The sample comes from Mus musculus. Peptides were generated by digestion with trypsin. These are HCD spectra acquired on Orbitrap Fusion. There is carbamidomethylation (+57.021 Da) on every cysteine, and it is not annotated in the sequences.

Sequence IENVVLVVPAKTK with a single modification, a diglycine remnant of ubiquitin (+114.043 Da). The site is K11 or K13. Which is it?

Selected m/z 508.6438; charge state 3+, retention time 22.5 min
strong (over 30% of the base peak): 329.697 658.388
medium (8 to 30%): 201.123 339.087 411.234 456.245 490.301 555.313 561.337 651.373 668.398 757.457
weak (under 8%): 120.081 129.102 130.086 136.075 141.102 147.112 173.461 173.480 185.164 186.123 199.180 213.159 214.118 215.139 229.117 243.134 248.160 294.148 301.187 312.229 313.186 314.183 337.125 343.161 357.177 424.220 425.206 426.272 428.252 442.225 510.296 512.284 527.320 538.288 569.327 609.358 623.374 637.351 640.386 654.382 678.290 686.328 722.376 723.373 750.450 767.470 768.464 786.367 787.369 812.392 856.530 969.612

Judged by y1 at 147.112 and y2 at 248.160, the fit is to K11 and not to K13. The modification is assigned to K11: IENVVLVVPAK[GG]TK.

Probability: 99%
Assignments: 129.102 [y1-H2O], 130.086 [y1-NH3], 147.112 [y1], 185.164 [int(VL-CO)], 186.123 [int(NV-CO)], 213.159 [int(VL)], 214.118 [int(NV)], 215.139 [a2], 243.134 [b2], 248.160 [y2], 312.229 [int(VVL)], 313.186 [int(NVV)], 314.183 [int(AK[GG])], 329.697 [y5++], 343.161 [int(ENV)], 357.177 [b3], 411.234 [int(PAK[GG])], 426.272 [int(NVVL)], 428.252 [a4], 456.245 [b4], 490.301 [y3], 512.284 [int(PAK[GG]T)], 527.320 [a5], 538.288 [b5-NH3], 555.313 [b5], 561.337 [y4], 651.373 [b6-NH3], 658.388 [y5], 668.398 [b6], 757.457 [y6], 767.470 [b7], 856.530 [y7], 969.612 [y8]